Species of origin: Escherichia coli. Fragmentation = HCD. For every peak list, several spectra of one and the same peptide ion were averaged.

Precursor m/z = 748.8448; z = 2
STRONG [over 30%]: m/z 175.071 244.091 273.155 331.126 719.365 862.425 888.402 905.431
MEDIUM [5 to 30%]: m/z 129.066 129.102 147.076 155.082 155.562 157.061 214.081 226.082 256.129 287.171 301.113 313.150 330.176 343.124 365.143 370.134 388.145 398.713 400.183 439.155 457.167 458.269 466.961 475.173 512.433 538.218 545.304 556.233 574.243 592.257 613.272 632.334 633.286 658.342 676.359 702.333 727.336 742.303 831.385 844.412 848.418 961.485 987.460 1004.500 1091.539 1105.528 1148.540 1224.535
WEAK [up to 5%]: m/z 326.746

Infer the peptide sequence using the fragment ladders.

Precursor: m/z 748.8448; charge: 2+; neutral mass: 1495.675 Da.

y series read C-terminus first; origin at water plus a proton (19.018):
y? 273.155: +254.137 = a gap, not read here
y? 330.176: +57.021 = G
y? 458.269: +128.093 = K
y? 545.304: +87.035 = S
y? 632.334: +87.030 = S
y? 719.365: +87.031 = S
y? 848.418: +129.053 = E
y? 905.431: +57.013 = G
y? 1004.500: +99.069 = V
y? 1091.539: +87.039 = S
From the final y ion to the whole peptide (MH+): 405.14 = a gap, not read here

Reading from the N-terminal end, the b series starts at a proton (1.007):
b2 175.071: +174.064 = tentatively A + C, or S + S, order unknown
b? 592.257: +417.186 = a gap, not read here
b? 1224.535: +632.278 = a gap, not read here
Gap between the last b ion and the whole peptide (MH+, less water): 254.14 = a gap, not read here

Across the two ladders, b 175.071 to the complement of y 1091.539: 231.08 = tentatively C + Q, order unknown

These singly charged ions give only part of the sequence: [gap 174.064][gap 231.08]SVGESSSKG[gap 254.137].

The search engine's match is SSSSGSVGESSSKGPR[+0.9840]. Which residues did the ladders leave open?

- SS: calculated 174.064, observed 174.064
- SSG: calculated 231.086, observed 231.08
- PR[+0.9840]: calculated 254.138, observed 254.137
The peptide's calculated mass is 1495.675 Da.

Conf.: 0.99
Identified fragments: 147.076 (a2) | 155.082 (GP internal) | 157.061 (b2-18) | 175.071 (b2) | 244.091 (b3-18) | 256.129 (y2-17) | 273.155 (y2) | 313.150 (y3-17) | 330.176 (y3) | 331.126 (b4-18) | 388.145 (b5-18) | 458.269 (y4) | 475.173 (b6-18) | 545.304 (y5) | 574.243 (b7-18) | 592.257 (b7) | 632.334 (y6) | 702.333 (y7-17) | 719.365 (y7) | 831.385 (y8-17) | 848.418 (y8) | 888.402 (y9-17) | 905.431 (y9) | 987.460 (y10-17) | 1004.500 (y10) | 1091.539 (y11) | 1148.540 (y12) | 1224.535 (b14)